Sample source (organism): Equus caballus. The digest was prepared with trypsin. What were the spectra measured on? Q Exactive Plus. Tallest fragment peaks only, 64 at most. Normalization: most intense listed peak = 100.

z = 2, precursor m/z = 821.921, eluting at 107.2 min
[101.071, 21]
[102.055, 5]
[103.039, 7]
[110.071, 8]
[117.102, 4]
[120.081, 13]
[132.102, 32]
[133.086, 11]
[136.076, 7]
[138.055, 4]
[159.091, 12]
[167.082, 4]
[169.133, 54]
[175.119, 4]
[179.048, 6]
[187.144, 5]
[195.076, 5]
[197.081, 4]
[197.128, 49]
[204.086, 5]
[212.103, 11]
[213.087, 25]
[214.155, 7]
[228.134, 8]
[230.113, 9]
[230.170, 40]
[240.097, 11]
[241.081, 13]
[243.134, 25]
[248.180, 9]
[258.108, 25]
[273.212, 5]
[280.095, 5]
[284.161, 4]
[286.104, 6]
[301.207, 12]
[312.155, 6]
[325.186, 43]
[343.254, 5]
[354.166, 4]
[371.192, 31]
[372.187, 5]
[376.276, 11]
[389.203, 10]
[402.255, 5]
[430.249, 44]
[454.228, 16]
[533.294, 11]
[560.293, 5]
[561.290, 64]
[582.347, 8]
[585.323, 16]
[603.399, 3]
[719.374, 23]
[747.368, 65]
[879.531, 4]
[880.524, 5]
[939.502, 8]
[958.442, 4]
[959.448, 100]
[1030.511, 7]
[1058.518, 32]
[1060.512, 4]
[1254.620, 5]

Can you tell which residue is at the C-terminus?
That is leucine or isoleucine (L/I).

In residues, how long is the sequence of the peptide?
Number of residues: 12.

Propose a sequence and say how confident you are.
{"[TMT6plex]-AEMWPDVPVQEL": "almost certain, 99%"}

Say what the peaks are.
132.102: y1
389.203: y3
585.323: y5
301.207: b1
430.249: b2
561.290: b3
747.368: b4
959.448: b6
1058.518: b7
243.134: y2-H2O
371.192: y3-H2O
273.212: a1
402.255: a2
533.294: a3
719.374: a4
169.133: internal VP-CO
197.128: internal VP
213.087: internal PD
228.134: internal VQ
230.113: internal QE-CO
240.097: internal QE-H2O
258.108: internal QE
312.155: internal PDV
325.186: internal PVQ
454.228: internal PVQE
101.071: Imm-Q
102.055: Imm-E
159.091: Imm-W
230.170: intact tag

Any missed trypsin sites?
Count: 0.